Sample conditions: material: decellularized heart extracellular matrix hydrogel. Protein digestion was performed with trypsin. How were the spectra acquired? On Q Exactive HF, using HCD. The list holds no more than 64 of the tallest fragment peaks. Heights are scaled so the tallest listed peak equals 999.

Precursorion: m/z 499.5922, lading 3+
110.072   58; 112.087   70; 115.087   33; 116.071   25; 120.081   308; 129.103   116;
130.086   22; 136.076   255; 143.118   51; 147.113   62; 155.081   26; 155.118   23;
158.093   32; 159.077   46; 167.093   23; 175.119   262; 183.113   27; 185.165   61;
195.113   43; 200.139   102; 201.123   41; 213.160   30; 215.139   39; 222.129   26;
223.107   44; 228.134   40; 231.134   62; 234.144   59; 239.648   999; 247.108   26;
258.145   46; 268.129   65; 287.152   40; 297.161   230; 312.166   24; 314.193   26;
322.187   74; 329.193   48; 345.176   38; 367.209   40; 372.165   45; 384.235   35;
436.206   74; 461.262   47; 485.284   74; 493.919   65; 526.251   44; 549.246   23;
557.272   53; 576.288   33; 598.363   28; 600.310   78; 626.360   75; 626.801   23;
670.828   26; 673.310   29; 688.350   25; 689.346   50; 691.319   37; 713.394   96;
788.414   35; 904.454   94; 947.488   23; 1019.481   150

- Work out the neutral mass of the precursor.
  Multiplying (m/z − 1.00728) by 3 gives a neutral mass of 1495.755 Da.

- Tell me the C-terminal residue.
  That is arginine (R).

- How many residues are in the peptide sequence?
  Length: 11 residues.

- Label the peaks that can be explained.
  112.087 immonium R-17; 120.081 immonium F; 136.076 immonium Y; 158.093 y1-17; 175.119 y1; 200.139 a2; 228.134 b2; 231.134 y3-17(2+); 239.648 y3(2+); 297.161 y4(2+); 314.193 y2-17; 367.209 b3-17; 384.235 b3; 436.206 y6(2+); 461.262 y3-17; 493.919 precursor-17(3+); 557.272 y8(2+); 576.288 y4-17; 598.363 a5; 626.360 b5; 626.801 y9-17(2+); 691.319 y5-17; 904.454 b7; 1019.481 b8

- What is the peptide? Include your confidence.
  #1 NLRLEYDDFRR: near certain, 99%

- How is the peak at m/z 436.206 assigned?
  The m/z 436.206 peak is y6(2+), meaning the last 6 residues (YDDFRR), charge 2+.